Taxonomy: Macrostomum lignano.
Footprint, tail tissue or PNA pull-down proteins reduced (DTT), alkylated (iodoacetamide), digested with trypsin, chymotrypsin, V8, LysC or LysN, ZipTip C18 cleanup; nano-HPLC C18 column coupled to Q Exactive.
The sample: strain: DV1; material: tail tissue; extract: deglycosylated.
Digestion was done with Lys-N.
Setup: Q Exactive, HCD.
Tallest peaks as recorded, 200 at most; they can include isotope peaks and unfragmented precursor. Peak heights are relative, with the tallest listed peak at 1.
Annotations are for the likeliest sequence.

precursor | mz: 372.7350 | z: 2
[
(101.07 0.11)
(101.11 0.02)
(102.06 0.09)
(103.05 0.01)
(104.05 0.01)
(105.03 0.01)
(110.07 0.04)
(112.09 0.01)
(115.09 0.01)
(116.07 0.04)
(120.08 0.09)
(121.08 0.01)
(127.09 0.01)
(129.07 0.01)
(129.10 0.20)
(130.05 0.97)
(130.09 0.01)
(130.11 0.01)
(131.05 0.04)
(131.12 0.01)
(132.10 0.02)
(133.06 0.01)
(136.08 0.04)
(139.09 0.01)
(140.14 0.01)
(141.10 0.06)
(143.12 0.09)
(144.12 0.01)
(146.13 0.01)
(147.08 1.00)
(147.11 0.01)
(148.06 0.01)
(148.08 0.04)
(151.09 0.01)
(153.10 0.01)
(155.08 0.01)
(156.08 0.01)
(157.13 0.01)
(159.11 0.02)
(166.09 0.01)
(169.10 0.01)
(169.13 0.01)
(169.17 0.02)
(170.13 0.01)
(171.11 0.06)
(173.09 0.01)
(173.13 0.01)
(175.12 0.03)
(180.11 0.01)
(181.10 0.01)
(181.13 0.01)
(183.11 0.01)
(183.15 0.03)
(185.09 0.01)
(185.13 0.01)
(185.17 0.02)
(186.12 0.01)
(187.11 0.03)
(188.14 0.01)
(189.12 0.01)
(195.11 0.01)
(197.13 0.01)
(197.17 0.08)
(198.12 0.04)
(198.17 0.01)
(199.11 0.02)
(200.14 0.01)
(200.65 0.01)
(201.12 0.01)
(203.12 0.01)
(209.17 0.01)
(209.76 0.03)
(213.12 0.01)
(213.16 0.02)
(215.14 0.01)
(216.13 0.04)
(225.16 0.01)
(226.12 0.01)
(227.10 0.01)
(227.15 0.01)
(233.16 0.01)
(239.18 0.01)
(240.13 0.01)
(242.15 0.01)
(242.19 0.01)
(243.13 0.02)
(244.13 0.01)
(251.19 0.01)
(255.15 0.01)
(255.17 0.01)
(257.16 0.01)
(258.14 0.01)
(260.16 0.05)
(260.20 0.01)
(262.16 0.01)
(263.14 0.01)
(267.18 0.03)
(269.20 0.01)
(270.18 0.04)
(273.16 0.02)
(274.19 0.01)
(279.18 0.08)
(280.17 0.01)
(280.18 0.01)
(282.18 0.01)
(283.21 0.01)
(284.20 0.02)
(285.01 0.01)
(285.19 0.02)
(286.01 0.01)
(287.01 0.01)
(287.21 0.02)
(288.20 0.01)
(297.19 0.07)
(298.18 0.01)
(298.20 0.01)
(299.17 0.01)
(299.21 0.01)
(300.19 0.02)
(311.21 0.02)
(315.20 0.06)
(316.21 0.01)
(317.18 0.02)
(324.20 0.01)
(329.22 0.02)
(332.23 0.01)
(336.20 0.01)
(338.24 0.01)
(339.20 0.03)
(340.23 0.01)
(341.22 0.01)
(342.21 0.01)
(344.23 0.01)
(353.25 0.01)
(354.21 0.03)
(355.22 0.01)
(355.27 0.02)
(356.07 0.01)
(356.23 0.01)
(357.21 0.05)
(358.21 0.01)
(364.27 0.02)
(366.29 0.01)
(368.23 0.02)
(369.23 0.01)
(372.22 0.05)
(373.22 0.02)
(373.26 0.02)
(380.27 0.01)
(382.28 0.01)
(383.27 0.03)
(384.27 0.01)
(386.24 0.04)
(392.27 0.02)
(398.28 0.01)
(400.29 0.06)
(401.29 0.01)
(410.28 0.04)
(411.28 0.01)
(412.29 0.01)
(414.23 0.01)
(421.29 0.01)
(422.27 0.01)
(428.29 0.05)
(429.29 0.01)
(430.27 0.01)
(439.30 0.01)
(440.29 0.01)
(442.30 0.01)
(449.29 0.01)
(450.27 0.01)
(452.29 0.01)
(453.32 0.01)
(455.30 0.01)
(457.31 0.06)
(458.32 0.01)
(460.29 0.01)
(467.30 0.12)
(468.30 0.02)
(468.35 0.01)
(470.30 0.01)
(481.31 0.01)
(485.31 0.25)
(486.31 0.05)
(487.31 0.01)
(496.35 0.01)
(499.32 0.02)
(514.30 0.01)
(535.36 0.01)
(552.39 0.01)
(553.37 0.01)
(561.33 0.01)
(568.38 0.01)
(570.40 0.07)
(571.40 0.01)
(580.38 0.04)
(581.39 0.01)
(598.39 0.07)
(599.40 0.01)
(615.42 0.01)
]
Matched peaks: [(147.08, "y1 +Q"), (260.16, "y2 +L"), (317.18, "y3 +G"), (430.27, "y4 +I"), (216.13, "b2 +KS"), (315.20, "b3 +V"), (428.29, "b4 +I"), (485.31, "b5 +G"), (598.39, "b6 +L"), (129.07, "y1-H2O"), (130.05, "y1-NH3"), (242.15, "y2-H2O"), (243.13, "y2-NH3"), (299.17, "y3-H2O"), (198.12, "b2-H2O"), (199.11, "b2-NH3"), (297.19, "b3-H2O"), (298.18, "b3-NH3"), (410.28, "b4-H2O"), (467.30, "b5-H2O"), (580.38, "b6-H2O"), (101.11, "a1"), (188.14, "a2"), (287.21, "a3"), (400.29, "a4"), (457.31, "a5"), (570.40, "a6"), (143.12, "int IG-CO"), (159.11, "int SV-CO"), (169.10, "int SV-H2O"), (171.11, "int IG"), (185.17, "int VI-CO"), (187.11, "int SV"), (213.16, "int VI"), (270.18, "int VIG"), (282.18, "int SVI-H2O"), (284.20, "int IGL"), (300.19, "int SVI"), (357.21, "int SVIG"), (383.27, "int VIGL"), (101.07, "imm. Q"), (131.05, "y1-NH3 iso1"), (144.12, "int IG-CO iso1"), (148.08, "y1 iso1"), (298.20, "b3-H2O iso1"), (316.21, "b3 iso1"), (358.21, "int SVIG iso1"), (384.27, "int VIGL iso1"), (401.29, "a4 iso1"), (411.28, "b4-H2O iso1"), (429.29, "b4 iso1"), (458.32, "a5 iso1"), (468.30, "b5-H2O iso1"), (486.31, "b5 iso1"), (487.31, "b5 iso2"), (571.40, "a6 iso1"), (581.39, "b6-H2O iso1"), (599.40, "b6 iso1")]
Putative peptide: KSVIGLQ
Match confidence: firm
Theoretical neutral mass: 743.4541 Da
Error: +1.8 ppm
Matched intensity: 64%
Backbone bonds with an ion: 5 of 6
Precursor neutral mass: 743.455 Da
Termini: one end was not made by the enzyme
Residues whose order the peaks leave open: K1-S2